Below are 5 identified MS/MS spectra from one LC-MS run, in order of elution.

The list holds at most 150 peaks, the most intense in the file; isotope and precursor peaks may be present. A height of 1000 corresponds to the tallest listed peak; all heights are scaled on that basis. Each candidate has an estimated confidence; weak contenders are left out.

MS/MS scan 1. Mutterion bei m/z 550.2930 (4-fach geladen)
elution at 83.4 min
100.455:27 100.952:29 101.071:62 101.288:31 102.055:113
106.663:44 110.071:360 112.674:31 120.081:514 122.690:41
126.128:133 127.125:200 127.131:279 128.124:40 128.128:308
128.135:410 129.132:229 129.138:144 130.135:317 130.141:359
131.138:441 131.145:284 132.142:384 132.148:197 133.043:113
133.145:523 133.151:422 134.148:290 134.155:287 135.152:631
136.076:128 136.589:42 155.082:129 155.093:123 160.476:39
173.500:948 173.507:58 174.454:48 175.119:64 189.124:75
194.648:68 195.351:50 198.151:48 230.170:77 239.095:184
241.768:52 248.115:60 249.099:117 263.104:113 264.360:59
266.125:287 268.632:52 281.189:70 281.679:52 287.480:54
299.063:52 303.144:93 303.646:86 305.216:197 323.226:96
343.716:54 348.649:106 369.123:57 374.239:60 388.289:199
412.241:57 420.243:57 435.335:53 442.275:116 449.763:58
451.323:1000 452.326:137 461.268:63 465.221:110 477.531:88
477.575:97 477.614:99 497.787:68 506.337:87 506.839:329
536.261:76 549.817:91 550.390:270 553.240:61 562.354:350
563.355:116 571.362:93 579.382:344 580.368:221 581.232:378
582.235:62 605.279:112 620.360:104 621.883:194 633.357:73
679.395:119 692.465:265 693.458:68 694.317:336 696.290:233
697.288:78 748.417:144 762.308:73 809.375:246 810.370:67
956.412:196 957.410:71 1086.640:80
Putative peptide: HQEGEIFDTEK[TMTpro]EK[TMTpro]
Confidence: firm, 99%
PTMs: a TMTpro tag on K11 and a TMTpro tag on K13
Calculated monoisotopic mass: 2197.1512 Da
Source protein: Large ribosomal subunit protein eL6 (Rpl6, P47911)
Protein's organism: Mus musculus
Labelled peaks: 451.323: y1; 135.152: reporter ion; 133.145: reporter ion; 120.081: Imm-F; 131.138: reporter ion; 133.151: reporter ion; 128.135: reporter ion; 132.142: reporter ion; 581.232: b5; 110.071: Imm-H; 130.141: reporter ion; 562.354: y2-H2O; 694.317: b6; 506.839: y3++; 130.135: reporter ion; 128.128: reporter ion; 134.148: reporter ion; 266.125: b2; 134.155: reporter ion; 131.145: reporter ion; 127.131: reporter ion; 129.132: reporter ion; 580.368: y2; 127.125: reporter ion; 305.216: intact tag; 132.148: reporter ion; 956.412: b8; 621.883: y5++; 129.138: reporter ion; 452.326: y1 iso1; 126.128: reporter ion; 679.395: y6++; 249.099: b2-NH3; 563.355: y2-H2O iso1; 102.055: Imm-E; 263.104: int(FD); 571.362: y4++; 957.410: b8 iso1; 101.071: Imm-Q; 582.235: b5 iso1; 553.240: a5; 248.115: b2-H2O; 281.679: y2-H2O++; 128.124: reporter ion

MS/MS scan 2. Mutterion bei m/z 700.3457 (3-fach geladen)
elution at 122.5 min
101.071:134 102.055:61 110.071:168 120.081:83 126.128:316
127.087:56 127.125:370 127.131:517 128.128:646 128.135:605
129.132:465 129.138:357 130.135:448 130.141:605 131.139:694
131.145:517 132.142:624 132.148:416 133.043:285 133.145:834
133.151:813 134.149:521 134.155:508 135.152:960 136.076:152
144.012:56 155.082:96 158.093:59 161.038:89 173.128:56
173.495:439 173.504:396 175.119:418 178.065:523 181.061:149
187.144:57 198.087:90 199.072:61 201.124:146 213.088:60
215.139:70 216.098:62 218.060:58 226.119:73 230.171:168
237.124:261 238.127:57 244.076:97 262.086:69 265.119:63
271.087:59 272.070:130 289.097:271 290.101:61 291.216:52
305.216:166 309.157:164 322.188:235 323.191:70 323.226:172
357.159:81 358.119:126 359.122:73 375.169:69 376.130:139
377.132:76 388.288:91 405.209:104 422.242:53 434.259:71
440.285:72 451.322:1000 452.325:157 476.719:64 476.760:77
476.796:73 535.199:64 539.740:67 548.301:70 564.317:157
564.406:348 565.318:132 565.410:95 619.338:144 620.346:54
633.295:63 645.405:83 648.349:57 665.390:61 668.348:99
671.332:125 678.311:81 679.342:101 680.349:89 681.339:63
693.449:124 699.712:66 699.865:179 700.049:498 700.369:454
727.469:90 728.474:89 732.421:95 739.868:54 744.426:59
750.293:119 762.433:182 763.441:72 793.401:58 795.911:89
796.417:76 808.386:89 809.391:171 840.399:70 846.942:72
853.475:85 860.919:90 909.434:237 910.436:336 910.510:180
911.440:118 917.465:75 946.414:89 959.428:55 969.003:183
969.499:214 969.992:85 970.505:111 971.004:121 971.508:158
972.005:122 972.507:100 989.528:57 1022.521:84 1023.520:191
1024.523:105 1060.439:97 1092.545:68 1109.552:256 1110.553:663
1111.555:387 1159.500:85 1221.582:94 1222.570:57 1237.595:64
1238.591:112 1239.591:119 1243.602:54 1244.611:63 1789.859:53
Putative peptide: C[Carbamidomethyl]TLC[Carbamidomethyl]SQPGATIGC[Carbamidomethyl]EIK[TMTpro]
Confidence: firm, 99%
PTMs: carbamidomethylation on C1, carbamidomethylation on C4, carbamidomethylation on C13 and a TMTpro tag on K16
Calculated monoisotopic mass: 2098.0182 Da
Source protein: PHD finger protein 6 (Phf6, Q9D4J7)
Protein's organism: Mus musculus
Labelled peaks: 451.322: y1; 135.152: reporter ion; 133.145: reporter ion; 133.151: reporter ion; 131.139: reporter ion; 128.128: reporter ion; 132.142: reporter ion; 128.135: reporter ion; 130.141: reporter ion; 134.149: reporter ion; 127.131: reporter ion; 131.145: reporter ion; 134.155: reporter ion; 129.132: reporter ion; 130.135: reporter ion; 132.148: reporter ion; 127.125: reporter ion; 129.138: reporter ion; 564.406: y2; 126.128: reporter ion; 133.043: Imm-C(cam); 910.510: y5; 305.216: intact tag; 452.325: y1 iso1; 101.071: Imm-Q; 693.449: y3; 750.293: b6; 244.076: b2-H2O; 565.410: y2 iso1; 853.475: y4; 357.159: b3-H2O; 262.086: b2; 375.169: b3; 535.199: b4; 102.055: Imm-E

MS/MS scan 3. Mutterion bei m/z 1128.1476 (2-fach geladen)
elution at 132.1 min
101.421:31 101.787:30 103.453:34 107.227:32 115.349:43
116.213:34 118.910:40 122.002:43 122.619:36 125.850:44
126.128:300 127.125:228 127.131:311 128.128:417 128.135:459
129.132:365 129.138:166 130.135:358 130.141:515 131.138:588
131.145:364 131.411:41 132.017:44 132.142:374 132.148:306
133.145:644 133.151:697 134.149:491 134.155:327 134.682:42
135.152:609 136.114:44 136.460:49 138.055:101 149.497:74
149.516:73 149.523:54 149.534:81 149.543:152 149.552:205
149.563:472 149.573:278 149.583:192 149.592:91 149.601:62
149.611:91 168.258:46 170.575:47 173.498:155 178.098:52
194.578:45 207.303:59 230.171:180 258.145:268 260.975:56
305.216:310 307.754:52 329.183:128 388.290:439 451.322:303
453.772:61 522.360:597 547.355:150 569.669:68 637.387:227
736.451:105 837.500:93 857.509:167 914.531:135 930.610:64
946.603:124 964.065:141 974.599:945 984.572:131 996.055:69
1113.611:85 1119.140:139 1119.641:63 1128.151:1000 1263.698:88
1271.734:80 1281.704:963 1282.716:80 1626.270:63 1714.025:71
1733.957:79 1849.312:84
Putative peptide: TGVAVNK[TMTpro]PAEFTVDAK[TMTpro]
Confidence: firm, 99%
PTMs: a TMTpro tag on K7 and a TMTpro tag on K16
Calculated monoisotopic mass: 2254.2818 Da
Source protein: Filamin-A (Flna, Q8BTM8)
Protein's organism: Mus musculus
Labelled peaks: 1128.151: precursor++; 1281.704: y9; 974.599: b7; 133.151: reporter ion; 133.145: reporter ion; 135.152: reporter ion; 522.360: y2; 131.138: reporter ion; 130.141: reporter ion; 134.149: reporter ion; 128.135: reporter ion; 128.128: reporter ion; 132.142: reporter ion; 129.132: reporter ion; 131.145: reporter ion; 130.135: reporter ion; 134.155: reporter ion; 127.131: reporter ion; 305.216: intact tag; 132.148: reporter ion; 451.322: y1; 126.128: reporter ion; 258.145: b3; 127.125: reporter ion; 637.387: y3; 857.509: y10++; 129.138: reporter ion; 547.355: int(NK[TMTpro]); 964.065: y12++; 1119.140: precursor-H2O++; 914.531: y11++; 984.572: y6; 329.183: b4; 946.603: a7; 736.451: y4; 837.500: y5; 1263.698: y9-H2O; 1113.611: y7; 1282.716: y9 iso1; 1271.734: b10; 1733.957: b14; 1119.641: precursor-H2O++ iso1

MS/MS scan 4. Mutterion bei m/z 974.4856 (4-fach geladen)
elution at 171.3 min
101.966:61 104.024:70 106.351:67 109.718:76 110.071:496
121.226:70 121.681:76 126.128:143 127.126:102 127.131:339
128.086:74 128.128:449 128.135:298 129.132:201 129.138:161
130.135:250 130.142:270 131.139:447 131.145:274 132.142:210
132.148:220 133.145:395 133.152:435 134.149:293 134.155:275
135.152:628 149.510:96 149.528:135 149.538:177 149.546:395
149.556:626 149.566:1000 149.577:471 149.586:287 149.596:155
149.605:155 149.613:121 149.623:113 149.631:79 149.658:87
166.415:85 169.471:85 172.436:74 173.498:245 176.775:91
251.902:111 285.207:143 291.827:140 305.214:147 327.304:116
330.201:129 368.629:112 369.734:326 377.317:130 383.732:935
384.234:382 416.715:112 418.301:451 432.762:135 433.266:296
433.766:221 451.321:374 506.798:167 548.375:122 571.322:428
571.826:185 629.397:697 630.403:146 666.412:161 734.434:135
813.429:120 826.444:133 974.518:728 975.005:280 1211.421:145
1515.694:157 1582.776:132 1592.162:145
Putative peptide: [TMTpro]-IPNHVFEIDEDC[Carbamidomethyl]EK[TMTpro]DEDSSSLC[Carbamidomethyl]SQK[TMTpro] at M+1
Confidence: good, 90%
PTMs: a TMTpro tag on the N-terminus, carbamidomethylation on C12, a TMTpro tag on K14, carbamidomethylation on C22 and a TMTpro tag on K25
Calculated monoisotopic mass: 3892.8917 Da
Source protein: Dedicator of cytokinesis protein 11 (Dock11, A2AF47)
Protein's organism: Mus musculus
Labelled peaks: 383.732: b4++; 629.397: b3; 135.152: reporter ion; 110.071: Imm-H; 418.301: b1; 128.128: reporter ion; 131.139: reporter ion; 133.152: reporter ion; 571.322: b7++; 133.145: reporter ion; 384.234: b4++ iso1; 451.321: y1; 127.131: reporter ion; 128.135: reporter ion; 433.266: b5++; 134.149: reporter ion; 134.155: reporter ion; 131.145: reporter ion; 130.142: reporter ion; 130.135: reporter ion; 433.766: b5++ iso1; 132.148: reporter ion; 132.142: reporter ion; 129.132: reporter ion; 571.826: b7++ iso1; 506.798: b6++; 666.412: y3; 129.138: reporter ion; 305.214: intact tag; 630.403: b3 iso1; 126.128: reporter ion; 826.444: y4; 127.126: reporter ion

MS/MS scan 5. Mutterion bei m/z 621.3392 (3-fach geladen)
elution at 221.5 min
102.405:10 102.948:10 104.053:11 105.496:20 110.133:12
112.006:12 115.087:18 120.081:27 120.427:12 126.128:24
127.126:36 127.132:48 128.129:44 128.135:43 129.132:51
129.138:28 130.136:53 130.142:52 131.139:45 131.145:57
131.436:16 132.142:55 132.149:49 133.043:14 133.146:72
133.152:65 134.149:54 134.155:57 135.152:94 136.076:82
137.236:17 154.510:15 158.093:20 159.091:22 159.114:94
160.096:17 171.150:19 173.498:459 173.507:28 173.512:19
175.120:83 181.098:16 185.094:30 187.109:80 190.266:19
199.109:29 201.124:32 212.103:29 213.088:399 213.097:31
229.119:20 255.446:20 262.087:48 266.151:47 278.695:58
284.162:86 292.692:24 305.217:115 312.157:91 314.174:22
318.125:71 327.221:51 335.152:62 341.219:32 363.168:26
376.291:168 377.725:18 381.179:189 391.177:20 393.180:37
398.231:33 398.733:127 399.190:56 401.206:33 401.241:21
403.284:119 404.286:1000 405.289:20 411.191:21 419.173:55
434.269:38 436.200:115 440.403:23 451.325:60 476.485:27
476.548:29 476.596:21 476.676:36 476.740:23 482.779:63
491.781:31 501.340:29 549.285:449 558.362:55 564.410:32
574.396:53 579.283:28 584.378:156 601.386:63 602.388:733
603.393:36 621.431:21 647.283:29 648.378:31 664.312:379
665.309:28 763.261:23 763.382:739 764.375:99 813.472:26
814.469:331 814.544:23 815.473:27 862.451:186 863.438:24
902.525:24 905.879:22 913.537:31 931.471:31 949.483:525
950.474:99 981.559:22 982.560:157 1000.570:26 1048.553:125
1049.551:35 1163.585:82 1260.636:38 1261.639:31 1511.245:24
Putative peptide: [TMTpro]-VPTPN[Deamidated]VSVVDLTC[Carbamidomethyl]R
Confidence: firm, 99%
PTMs: a TMTpro tag on the N-terminus, deamidation on N5 and carbamidomethylation on C13
Calculated monoisotopic mass: 1860.9940 Da
Labelled peaks: 404.286: b1; 763.382: y6; 602.388: b3; 949.483: y8; 549.285: y4; 213.088: int(PN[Deamidated]); 664.312: y5; 814.469: b5; 862.451: y7; 376.291: a1; 982.560: b7-H2O; 584.378: b3-H2O; 1048.553: y9; 436.200: y3; 305.217: intact tag; 135.152: reporter ion; 159.114: int(VS-CO); 312.157: int(PN[Deamidated]V); 175.120: y1; 1163.585: y10; 187.109: int(VS); 133.146: reporter ion; 318.125: y2-NH3; 133.152: reporter ion; 335.152: y2; 134.155: reporter ion; 131.145: reporter ion; 399.190: int(PN[Deamidated]VS); 132.142: reporter ion; 419.173: y3-NH3; 134.149: reporter ion; 130.136: reporter ion; 574.396: a3; 130.142: reporter ion; 129.132: reporter ion; 132.149: reporter ion; 127.132: reporter ion; 262.087: int(TC[Carbamidomethyl]); 131.139: reporter ion; 128.129: reporter ion; 128.135: reporter ion; 1260.636: y11; 603.393: b3 iso1; 127.126: reporter ion; 1049.551: y9 iso1; 401.206: int(N[Deamidated]VSV); 201.124: int(DL-CO); 1261.639: y11 iso1; 913.537: b6; 931.471: y8-H2O; 185.094: int(PN[Deamidated]-CO); 647.283: y5-NH3; 199.109: int(PT); 501.340: b2; 665.309: y5 iso1; 129.138: reporter ion; 815.473: b5 iso1; 1000.570: b7; 126.128: reporter ion; 314.174: int(VVD); 411.191: int(PTPN[Deamidated]); 229.119: int(DL); 158.093: y1-NH3; 405.289: b1 iso1; 181.098: int(PT-H2O); 133.043: Imm-C(cam)

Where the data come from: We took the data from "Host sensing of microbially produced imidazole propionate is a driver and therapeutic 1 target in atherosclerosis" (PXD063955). Organism(s): Mus musculus. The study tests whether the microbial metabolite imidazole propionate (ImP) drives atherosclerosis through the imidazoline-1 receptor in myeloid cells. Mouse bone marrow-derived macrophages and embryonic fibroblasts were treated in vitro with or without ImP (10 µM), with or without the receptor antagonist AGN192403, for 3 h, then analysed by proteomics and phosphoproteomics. Protein digestion was performed with trypsin. Fragmentation by HCD; spectra measured on Orbitrap Fusion.